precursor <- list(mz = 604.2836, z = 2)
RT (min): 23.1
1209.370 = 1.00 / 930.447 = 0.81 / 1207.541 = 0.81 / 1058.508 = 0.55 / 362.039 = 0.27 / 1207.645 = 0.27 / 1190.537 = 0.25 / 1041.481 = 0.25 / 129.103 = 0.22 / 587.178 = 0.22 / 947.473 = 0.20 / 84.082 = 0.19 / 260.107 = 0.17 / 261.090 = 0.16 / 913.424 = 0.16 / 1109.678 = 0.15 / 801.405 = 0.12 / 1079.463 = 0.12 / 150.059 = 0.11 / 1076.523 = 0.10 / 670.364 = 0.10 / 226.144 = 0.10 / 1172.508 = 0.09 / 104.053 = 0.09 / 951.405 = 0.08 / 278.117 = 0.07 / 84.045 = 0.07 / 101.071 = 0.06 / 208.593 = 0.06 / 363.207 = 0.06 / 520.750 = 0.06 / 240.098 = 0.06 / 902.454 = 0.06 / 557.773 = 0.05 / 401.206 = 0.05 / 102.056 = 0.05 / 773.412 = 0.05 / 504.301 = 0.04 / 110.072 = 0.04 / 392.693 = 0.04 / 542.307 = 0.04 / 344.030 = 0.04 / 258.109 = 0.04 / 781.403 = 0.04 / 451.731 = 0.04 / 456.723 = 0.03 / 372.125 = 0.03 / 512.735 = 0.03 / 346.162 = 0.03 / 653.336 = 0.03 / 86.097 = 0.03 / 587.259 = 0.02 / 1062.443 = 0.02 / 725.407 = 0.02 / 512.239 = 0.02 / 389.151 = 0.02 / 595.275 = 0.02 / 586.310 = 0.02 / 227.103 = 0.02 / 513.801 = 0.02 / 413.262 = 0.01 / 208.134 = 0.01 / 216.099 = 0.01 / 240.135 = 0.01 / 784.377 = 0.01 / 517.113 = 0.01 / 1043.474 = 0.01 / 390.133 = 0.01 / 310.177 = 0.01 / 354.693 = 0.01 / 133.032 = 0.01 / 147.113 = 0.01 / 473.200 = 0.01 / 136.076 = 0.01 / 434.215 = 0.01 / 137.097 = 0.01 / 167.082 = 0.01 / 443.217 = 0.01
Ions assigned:
* 150.06 = y1
* 278.12 = y2
* 951.41 = y7
* 1079.46 = y8
* 413.26 = b3
* 542.31 = b4
* 670.36 = b5
* 801.41 = b6
* 401.21 = b6^2
* 930.45 = b7
* 1058.51 = b8
* 260.11 = y2-H2O
* 261.09 = y2-NH3
* 389.15 = y3-H2O
* 390.13 = y3-NH3
* 1062.44 = y8-NH3
* 240.14 = b2-NH3
* 653.34 = b5-NH3
* 784.38 = b6-NH3
* 392.69 = b6-NH3^2
* 913.42 = b7-NH3
* 456.72 = b7-H2O^2
* 1041.48 = b8-NH3
* 520.75 = b8-H2O^2
* 773.41 = a6
* 902.45 = a7
* 595.28 = precursor-H2O^2
* 84.05 = imm E-H2O
* 84.08 = imm K-NH3
* 101.07 = imm Q
* 102.06 = imm E
* 104.05 = imm M
Candidate sequences:
1) KQREQMEQM: near certain, 99%
PTMs: none
Calculated monoisotopic mass: 1206.5485 Da
Precursor error: +3.4 ppm
Share of listed intensity explained: 45%
Bonds covered: 8 of 8
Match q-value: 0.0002
Measured neutral mass: 1206.553 Da
Order not fixed by the main ion series: none

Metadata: The analysed material came from Homo sapiens. Survey of the MHC class I immunopeptidome of primary high-grade serous ovarian cancer tumors to find tumor-specific antigens, including those from non-exonic and aberrantly expressed sequences. Each tumor was analysed separately, with some tumors injected twice; there are no treatment or control groups. Experimental condition: material: ovarian tumor tissue; clinical group: high-grade serous ovarian carcinoma; extract: MHC class I immunoprecipitated peptides (W6/32). The spectra come from peptides that were not subjected to protease digestion. MS/MS acquired on Q Exactive HF.